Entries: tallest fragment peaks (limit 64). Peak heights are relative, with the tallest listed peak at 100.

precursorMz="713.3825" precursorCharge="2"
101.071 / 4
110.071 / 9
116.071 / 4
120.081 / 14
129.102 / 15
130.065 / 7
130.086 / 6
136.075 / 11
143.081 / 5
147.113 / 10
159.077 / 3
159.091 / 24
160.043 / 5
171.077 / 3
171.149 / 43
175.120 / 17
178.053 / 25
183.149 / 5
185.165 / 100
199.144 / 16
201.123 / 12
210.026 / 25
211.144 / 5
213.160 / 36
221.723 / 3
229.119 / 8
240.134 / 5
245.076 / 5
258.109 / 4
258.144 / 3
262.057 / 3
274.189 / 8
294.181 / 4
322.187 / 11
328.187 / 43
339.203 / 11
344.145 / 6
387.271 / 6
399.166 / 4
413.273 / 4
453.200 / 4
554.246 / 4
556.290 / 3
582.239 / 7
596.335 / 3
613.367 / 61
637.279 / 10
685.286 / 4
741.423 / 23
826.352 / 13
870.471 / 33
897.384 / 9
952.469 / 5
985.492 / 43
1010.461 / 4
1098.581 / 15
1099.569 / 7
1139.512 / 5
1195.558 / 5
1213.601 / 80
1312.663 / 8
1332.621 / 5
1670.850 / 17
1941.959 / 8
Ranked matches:
- IVDLDEQPEIVR [0.99]
PTMs: none | Calculated mass: 1424.7511 Da | Mass error: -0.5 ppm | Backbone bonds with an ion: 10 of 11 | Residues whose order the peaks leave open: P8-E9
Explained peaks:
* 101.07 = imm(Q)
* 175.12 = y1
* 185.17 = a2
* 201.12 = int(DL-CO)
* 213.16 = b2
* 229.12 = int(DL)
* 245.08 = int(DE)
* 258.11 = int(EQ)
* 274.19 = y2
* 328.19 = b3
* 344.15 = int(DLD)
* 387.27 = y3
* 556.29 = b5
* 596.34 = y5-NH3
* 613.37 = y5
* 741.42 = y6
* 870.47 = y7
* 985.49 = y8
* 1098.58 = y9
* 1213.60 = y10
* 1312.66 = y11

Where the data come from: Digestion was done with trypsin. Spectrometer: Orbitrap Fusion. Multiply charged fragments may be listed at their singly charged m/z, since the data were charge-deconvoluted.